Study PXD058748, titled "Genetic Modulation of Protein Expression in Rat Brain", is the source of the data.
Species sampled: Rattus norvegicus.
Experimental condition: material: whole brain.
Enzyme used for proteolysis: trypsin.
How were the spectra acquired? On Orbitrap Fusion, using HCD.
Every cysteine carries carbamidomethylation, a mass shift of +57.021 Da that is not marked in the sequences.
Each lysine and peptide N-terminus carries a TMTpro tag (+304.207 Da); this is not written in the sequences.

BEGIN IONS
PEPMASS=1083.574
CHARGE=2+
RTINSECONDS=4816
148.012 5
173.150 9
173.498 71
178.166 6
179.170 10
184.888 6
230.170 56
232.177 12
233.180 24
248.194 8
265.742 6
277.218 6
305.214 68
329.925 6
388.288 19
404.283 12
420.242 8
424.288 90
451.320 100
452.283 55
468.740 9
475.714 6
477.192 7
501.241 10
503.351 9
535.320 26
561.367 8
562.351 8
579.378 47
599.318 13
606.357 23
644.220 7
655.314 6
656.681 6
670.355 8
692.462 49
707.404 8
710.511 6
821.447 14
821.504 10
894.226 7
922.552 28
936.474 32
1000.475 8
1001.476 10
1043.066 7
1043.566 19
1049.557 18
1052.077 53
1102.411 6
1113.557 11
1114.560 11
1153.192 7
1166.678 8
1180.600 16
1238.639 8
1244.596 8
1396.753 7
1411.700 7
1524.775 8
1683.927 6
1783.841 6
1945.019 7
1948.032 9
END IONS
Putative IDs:
* FM[Oxidation]ATNDLMTELQK | 99%
Modifications: oxidation on M2
Elemental formula: C82[13C]14H158N18[15N]4O29S2
Theoretical neutral mass: 2165.1358 Da
Source protein: Cullin-associated NEDD8-dissociated protein 1 (Cand1, P97536)
Position in protein: 24-36
Protein's organism: Rattus norvegicus
Stretches of unproven order: T4-D6
Interpreted peaks: {"451.320": "y1", "424.288": "a1", "305.214": "intact tag", "452.283": "b1", "692.462": "y3", "579.378": "y2", "936.474": "b6-CH4SO", "922.552": "y5", "535.320": "b2-CH4SO", "606.357": "b3-CH4SO", "1049.557": "b7-CH4SO", "1180.600": "b8-CH4SO", "821.447": "b5-CH4SO", "599.318": "b2", "1114.560": "b7 isotope", "1113.557": "b7", "821.504": "y4", "1244.596": "b8", "562.351": "y2-NH3", "707.404": "b4-CH4SO", "1000.475": "b6", "1166.678": "y7", "670.355": "b3", "561.367": "y2-H2O"}